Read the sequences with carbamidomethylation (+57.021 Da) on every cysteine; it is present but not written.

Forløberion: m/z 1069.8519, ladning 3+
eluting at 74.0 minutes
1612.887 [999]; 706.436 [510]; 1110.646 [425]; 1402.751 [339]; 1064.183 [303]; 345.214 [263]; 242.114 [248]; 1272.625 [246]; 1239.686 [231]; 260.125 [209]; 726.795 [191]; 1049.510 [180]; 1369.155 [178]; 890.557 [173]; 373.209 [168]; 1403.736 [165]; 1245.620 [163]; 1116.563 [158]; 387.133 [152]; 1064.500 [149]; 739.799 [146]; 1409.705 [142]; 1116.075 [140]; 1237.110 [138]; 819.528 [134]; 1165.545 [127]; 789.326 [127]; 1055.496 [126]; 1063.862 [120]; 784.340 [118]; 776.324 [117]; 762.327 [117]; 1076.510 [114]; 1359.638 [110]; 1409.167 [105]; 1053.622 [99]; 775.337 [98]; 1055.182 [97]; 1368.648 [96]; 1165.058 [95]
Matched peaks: [(706.44, "y6"), (819.53, "y7 +L"), (890.56, "y8 +A"), (1053.62, "y9 +Y"), (1110.65, "y10 +G"), (1239.69, "y11 +E"), (1402.75, "y12 +Y"), (1612.89, "y14 +PI"), (1245.62, "y23^2+"), (1368.65, "y25^2+ +MD"), (260.13, "b3 +TTG"), (373.21, "b4 +I"), (1409.17, "y26-18^2+"), (242.11, "b3-18"), (739.80, "b15-18^2+"), (345.21, "a4"), (1063.86, "precursor-18^3+"), (1064.18, "precursor-17^3+"), (1369.16, "y25^2+ M+1")]
Best candidate: TTGIVMDSGDGVSHTVPIYEGYALPHAILR with a calcium ion in place of two protons (+37.947 Da); the site is not settled
Confidence in the match: 40%
Measured neutral mass: 3206.534 Da

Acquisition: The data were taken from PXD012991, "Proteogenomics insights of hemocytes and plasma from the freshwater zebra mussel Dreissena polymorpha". In terms of species, the sample is from Dreissena polymorpha. Proteolytic enzyme: trypsin. For these measurements the instrument was Q Exactive.